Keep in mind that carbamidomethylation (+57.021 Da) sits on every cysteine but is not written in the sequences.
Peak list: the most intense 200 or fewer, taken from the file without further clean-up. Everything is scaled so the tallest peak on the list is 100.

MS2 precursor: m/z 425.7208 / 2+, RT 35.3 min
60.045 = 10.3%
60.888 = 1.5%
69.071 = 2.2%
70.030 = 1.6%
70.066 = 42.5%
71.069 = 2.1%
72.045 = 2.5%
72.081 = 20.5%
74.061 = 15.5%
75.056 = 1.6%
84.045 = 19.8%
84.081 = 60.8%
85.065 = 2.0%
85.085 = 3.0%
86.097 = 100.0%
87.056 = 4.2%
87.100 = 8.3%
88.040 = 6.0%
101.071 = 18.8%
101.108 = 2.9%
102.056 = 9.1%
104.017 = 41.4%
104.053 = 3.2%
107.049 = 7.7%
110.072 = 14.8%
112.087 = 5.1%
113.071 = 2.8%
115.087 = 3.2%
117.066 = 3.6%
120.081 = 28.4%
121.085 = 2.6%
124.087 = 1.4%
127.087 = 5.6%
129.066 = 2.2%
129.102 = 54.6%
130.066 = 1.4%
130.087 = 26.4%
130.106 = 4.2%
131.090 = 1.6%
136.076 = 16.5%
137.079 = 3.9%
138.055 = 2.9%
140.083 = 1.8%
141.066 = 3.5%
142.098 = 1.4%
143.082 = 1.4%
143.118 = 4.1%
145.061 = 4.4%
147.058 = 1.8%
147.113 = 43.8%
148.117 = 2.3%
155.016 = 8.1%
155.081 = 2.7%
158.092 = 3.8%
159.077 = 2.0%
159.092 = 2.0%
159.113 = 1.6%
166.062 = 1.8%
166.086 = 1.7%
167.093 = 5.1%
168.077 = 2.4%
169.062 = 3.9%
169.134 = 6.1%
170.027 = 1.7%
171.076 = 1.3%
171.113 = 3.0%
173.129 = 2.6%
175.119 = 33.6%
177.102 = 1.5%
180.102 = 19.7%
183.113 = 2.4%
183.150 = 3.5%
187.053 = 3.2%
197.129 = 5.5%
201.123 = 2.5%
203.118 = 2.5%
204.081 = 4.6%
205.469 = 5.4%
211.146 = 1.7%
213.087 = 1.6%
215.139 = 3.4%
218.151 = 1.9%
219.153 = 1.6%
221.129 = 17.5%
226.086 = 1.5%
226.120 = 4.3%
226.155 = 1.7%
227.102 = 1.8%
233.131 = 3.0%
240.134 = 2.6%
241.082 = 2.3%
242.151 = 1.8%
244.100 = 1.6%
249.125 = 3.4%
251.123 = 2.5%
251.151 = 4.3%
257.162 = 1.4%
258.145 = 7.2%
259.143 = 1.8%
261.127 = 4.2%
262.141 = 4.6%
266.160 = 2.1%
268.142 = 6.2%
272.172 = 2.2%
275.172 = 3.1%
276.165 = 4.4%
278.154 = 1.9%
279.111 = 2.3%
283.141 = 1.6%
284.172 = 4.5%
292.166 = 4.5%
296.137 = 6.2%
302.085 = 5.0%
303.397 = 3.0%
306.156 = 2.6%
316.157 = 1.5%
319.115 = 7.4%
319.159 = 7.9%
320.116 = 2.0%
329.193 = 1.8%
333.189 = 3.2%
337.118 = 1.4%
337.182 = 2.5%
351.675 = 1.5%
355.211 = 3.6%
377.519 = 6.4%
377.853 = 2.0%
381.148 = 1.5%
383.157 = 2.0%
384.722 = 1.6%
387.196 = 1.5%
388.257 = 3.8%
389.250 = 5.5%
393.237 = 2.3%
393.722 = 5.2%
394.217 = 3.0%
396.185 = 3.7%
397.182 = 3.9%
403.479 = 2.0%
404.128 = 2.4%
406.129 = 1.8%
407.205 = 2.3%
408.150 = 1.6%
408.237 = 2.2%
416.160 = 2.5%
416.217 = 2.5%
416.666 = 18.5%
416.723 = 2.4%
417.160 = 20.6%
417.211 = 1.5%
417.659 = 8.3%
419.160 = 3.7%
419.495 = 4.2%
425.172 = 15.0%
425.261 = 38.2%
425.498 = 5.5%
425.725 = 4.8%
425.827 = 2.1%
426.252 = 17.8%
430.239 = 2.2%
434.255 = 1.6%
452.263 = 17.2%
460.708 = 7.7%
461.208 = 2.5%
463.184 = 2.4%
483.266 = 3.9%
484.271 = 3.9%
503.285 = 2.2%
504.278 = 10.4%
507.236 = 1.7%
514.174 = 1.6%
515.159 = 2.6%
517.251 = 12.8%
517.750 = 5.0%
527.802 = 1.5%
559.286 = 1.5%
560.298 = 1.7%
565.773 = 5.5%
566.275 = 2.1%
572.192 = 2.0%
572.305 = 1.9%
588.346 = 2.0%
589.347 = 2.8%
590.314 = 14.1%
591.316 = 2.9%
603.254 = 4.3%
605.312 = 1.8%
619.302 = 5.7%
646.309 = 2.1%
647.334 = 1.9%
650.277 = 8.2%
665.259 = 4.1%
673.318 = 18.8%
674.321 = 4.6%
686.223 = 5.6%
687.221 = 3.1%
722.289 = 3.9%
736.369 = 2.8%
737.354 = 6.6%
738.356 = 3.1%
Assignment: LM(ox)SDLQK
Estimated probability: 99%
Modifications: oxidation on M2
Calculated monoisotopic mass: 849.4266 Da
Cleavages seen: 6 of 6
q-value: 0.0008
Protein match: Pumilio homolog 3 (PUM3, Q15397)
Residues: 158-164
Annotated peaks:
ion	m/z
Imm-S	60.05
Imm-Q-NH3	84.05
Imm-K-NH3	84.08
Imm-K-NH3 isotope	85.09
Imm-L/I	86.10
Imm-L/I isotope	87.10
Imm-D	88.04
Imm-Q	101.07
Imm-K	101.11
Imm-M	104.05
y1-H2O	129.10
y1-NH3	130.09
y1-H2O isotope	130.11
y1-NH3 isotope	131.09
y1	147.11
y1 isotope	148.12
b2-CH4SO	197.13
a2	233.13
y2-H2O	257.16
y2-NH3	258.15
b2	261.13
y2	275.17
y3	388.26
p-CH4SO^2	393.72
p-NH3^2	417.21
b4	463.18
y4	503.29
y5-H2O	572.31
y5	590.31
y5 isotope	591.32
y6	737.35
y6 isotope	738.36

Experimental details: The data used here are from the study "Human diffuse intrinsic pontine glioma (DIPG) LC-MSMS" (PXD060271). Sample origin: Homo sapiens. The peptides come from proteins digested with trypsin. The peptide ions were fragmented by HCD; the mass spectrometer was Q Exactive HF.